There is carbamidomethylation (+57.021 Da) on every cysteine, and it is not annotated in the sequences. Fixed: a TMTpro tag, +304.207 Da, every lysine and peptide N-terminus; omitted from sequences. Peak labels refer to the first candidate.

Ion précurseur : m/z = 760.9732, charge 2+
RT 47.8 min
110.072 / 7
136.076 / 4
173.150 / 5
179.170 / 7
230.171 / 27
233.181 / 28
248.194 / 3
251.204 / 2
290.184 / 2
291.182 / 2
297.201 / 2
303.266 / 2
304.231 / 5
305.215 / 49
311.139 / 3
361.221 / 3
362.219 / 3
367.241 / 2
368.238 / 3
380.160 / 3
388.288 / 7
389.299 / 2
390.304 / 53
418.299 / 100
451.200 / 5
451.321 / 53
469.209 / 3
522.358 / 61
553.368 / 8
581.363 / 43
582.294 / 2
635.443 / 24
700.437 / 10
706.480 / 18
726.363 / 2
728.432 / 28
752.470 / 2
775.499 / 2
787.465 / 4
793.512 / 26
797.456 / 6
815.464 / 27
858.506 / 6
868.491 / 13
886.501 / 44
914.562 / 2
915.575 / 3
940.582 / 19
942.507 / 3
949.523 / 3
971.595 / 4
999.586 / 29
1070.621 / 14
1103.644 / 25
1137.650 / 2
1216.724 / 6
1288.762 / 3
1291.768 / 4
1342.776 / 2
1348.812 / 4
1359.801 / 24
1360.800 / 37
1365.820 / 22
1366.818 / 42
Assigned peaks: 136.076 imm(Y); 305.215 whole tag; 311.139 internal YF; 390.304 a1; 418.299 b1; 451.321 y1; 469.209 internal YFSA; 522.358 y2; 553.368 a2; 581.363 b2; 635.443 y3; 700.437 a3; 706.480 y4; 728.432 b3; 775.499 y5-H2O; 787.465 a4; 793.512 y5; 797.456 b4-H2O; 815.464 b4; 858.506 a5; 868.491 b5-H2O; 886.501 b5; 940.582 y6; 971.595 a6; 999.586 b6; 1070.621 b7; 1103.644 y7
Best match: IYFSAIAK
Estimated confidence: firm, 99%
Modified residues: only the fixed ones; Molecular formula: C61[13C]14H119N11[15N]4O17; Theoretical neutral mass: 1519.9259 Da; Intensity explained: 71%; Bonds covered: 7 of 7; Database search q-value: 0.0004; Species: Homo sapiens; Measured neutral mass: 1519.932 Da

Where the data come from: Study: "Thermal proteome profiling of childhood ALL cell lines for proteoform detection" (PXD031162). Sampled organism(s): Homo sapiens. Recorded for this sample: material: cells; health: childhood B cell precursor acute lymphoblastic leukemia; extract: soluble protein after heat treatment; fraction: 56. Protein digestion was performed with trypsin. Acquisition details: instrument Q Exactive HF, fragmentation HCD.